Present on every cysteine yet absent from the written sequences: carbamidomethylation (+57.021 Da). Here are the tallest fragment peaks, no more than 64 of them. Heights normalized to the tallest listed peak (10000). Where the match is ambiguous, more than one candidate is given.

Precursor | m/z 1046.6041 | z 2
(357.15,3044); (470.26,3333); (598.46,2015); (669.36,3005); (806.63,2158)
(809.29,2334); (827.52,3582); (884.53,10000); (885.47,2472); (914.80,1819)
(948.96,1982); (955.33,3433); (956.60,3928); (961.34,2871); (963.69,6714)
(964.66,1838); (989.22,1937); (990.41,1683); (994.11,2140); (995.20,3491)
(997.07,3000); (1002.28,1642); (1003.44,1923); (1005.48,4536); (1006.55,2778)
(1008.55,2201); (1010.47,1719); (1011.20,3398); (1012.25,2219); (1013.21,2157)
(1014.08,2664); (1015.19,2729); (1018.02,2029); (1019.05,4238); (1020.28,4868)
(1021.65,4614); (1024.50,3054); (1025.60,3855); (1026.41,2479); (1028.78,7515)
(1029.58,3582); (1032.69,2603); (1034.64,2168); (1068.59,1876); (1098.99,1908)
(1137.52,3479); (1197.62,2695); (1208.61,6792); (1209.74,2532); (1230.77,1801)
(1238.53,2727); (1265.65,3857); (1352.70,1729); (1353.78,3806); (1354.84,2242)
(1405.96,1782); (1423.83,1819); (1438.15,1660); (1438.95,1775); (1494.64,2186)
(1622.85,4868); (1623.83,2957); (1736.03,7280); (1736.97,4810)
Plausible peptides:
1) AINVDILGVELAGSAAQLPLK, very high
PTMs: none
Elemental formula: C94H162N24O29
Intensity explained: 45%
Backbone bonds with an ion: 12 of 20
Measured neutral mass: 2091.194 Da
Peak identities: y(3) 357.15; y(4) 470.26; y(5) 598.46; y(6) 669.36; y(8) 827.52; y(9) 884.53; y(10) 955.33; y(11) 1068.59; y(12) 1197.62; y(14) 1353.78; y(20) 2+ 1011.20; b(10) 1024.50; b(11) 1137.52; b(12) 1208.61; b(13) 1265.65; b(14) 1352.70; b(15) 1423.83; b(16) 1494.64; b(17) 1622.85; b(18) 1736.03; y(9) isotope 885.47; b(12) isotope 1209.74; y(14) isotope 1354.84; b(17) isotope 1623.83; b(18) isotope 1736.97

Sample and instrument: The sample was digested using trypsin. Fragmented by CID. Fragment tolerance: 0.5 m/z.